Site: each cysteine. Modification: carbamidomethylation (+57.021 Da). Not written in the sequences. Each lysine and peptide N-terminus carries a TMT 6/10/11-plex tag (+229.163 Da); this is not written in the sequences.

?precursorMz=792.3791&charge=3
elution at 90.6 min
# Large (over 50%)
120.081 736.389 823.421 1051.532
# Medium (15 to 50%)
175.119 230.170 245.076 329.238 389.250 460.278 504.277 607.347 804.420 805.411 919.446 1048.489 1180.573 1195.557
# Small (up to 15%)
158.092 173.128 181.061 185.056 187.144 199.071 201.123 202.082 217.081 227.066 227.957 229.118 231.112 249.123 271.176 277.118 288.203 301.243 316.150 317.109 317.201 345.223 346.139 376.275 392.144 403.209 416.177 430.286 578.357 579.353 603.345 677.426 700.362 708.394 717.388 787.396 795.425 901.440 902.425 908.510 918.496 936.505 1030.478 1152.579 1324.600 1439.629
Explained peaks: 175.119 = y1 +R, 288.203 = y2 +L, 389.250 = y3 +T, 504.277 = y4 +D, 603.345 = y5 +V, 717.388 = y6 +N, 804.420 = y7 +S, 919.446 = y8 +D, 1048.489 = y9 +E, 1195.557 = y10 +F, 1324.600 = y11 +E, 1439.629 = y12 +D, 329.238 = b1 +V, 460.278 = b2 +M, 607.347 = b3 +F, 736.389 = b4 +E, 823.421 = b5 +S, 936.505 = b6 +I, 1051.532 = b7 +D, 1180.573 = b8 +E, 158.092 = y1-NH3, 271.176 = y2-NH3, 700.362 = y6-NH3, 787.396 = y7-NH3, 901.440 = y8-H2O, 902.425 = y8-NH3, 1030.478 = y9-H2O, 805.411 = b5-H2O, 918.496 = b6-H2O, 301.243 = a1, 579.353 = a3, 708.394 = a4, 795.425 = a5, 908.510 = a6, 1152.579 = a8, 173.128 = int(SI-CO), 199.071 = int(ES-H2O), 201.123 = int(SI), 202.082 = int(SN), 217.081 = int(ES), 227.066 = int(DE-H2O), 229.118 = int(ID), 245.076 = int(DE), 249.123 = int(FE-CO), 277.118 = int(FE), 316.150 = int(SID), 317.109 = int(DSN), 392.144 = int(DEF), 416.177 = int(DSNV), 120.081 = imm(F), 230.170 = tag ion
Proposed sequence: VMFESIDEFEDSNVDTLR
Reliability: 99%
Cleavages seen: 17 of 17; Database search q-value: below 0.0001; Stretches of unproven order: none

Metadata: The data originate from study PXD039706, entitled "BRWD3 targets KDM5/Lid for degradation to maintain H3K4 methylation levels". The material is from Drosophila melanogaster. The sample: material: embryos; time: 18-24 h after egg laying; extract: anti-HA immunoprecipitation; mixed conditions: BRWD3-HA IP and Oregon-R control IP, 3 replicates each. Digestion enzyme: trypsin. Instrument: Orbitrap Fusion, HCD.